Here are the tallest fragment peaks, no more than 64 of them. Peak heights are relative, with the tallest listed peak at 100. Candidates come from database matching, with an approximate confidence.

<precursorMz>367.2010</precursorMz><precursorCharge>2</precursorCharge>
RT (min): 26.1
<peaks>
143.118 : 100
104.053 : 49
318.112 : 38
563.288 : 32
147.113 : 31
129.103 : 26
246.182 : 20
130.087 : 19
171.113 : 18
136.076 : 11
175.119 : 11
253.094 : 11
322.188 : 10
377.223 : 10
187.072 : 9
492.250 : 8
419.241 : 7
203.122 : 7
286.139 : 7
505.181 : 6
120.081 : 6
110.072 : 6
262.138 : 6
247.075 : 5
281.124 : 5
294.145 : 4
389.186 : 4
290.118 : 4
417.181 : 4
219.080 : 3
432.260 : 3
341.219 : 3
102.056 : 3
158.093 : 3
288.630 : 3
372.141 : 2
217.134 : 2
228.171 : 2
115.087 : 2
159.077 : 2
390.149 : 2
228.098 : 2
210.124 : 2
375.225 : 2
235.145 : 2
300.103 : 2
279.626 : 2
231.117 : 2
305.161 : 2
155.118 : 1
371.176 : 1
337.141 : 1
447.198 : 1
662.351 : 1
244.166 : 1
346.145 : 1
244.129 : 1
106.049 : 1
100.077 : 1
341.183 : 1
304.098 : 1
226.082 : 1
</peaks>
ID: AVADMVK - secure
Mods: none; Calculated mass: 732.3840 Da; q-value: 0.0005; Source protein: Electron transport complex, RnfABCDGE type, G subunit (rnfG, A0A0B7GRV7); Residues: 164-170; Precursor neutral mass: 732.387 Da; Order not fixed by the main ion series: none
Peak annotations:
147.113 y1
246.182 y2
377.223 y3
492.250 y4
563.288 y5
662.351 y6
171.113 b2
129.103 y1-H2O
130.087 y1-NH3
228.171 y2-H2O
143.118 a2
159.077 AD-CO internal
187.072 AD internal
203.122 MV-CO internal
219.080 DM-CO internal
231.117 MV internal
247.075 DM internal
286.139 VAD internal
318.112 ADM internal
346.145 DMV internal
417.181 VADM internal
104.053 Imm-M

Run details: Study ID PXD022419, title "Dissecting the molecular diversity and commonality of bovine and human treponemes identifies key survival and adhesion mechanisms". Recorded for this sample: material: cell pellet. Peptides were produced with trypsin as the protease. The measurements were made on Q Exactive.